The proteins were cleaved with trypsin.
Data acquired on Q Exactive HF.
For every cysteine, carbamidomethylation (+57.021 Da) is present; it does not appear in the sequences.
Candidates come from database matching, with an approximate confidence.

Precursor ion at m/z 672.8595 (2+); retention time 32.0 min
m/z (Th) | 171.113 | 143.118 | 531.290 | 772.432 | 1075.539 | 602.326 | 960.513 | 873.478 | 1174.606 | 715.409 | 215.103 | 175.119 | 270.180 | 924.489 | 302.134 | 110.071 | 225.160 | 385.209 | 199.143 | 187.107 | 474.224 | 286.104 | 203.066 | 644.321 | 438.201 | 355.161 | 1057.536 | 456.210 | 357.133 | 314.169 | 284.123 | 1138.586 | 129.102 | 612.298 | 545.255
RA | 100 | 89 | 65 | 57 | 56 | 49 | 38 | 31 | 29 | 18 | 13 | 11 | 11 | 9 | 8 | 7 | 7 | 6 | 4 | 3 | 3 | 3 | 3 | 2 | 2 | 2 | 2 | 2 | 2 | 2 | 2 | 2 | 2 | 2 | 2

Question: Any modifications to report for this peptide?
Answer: No, none to report.

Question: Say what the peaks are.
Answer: y1+ +R (175.119), y5+ (531.290), y6+ +A (602.326), y7+ +L (715.409), y8+ +G (772.432), y9+ +T (873.478), y10+ +S (960.513), y11+ +D (1075.539), y12+ +V (1174.606), b2+ +AV (171.113), b3+ +V (270.180), b4+ +D (385.209), y11-H2O+ (1057.536), b7-H2O+ (612.298), a2+ (143.118), VD-CO internal (187.107), VV internal (199.143), DS internal (203.066), VD internal (215.103), VDS-H2O internal (284.123), VDS internal (302.134), VVD internal (314.169)

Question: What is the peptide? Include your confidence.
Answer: {"AVVDSTGLAPTASR": "99%"}

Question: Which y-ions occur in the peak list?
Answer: y1, y5, y6, y7, y8, y9, y10, y11 and y12.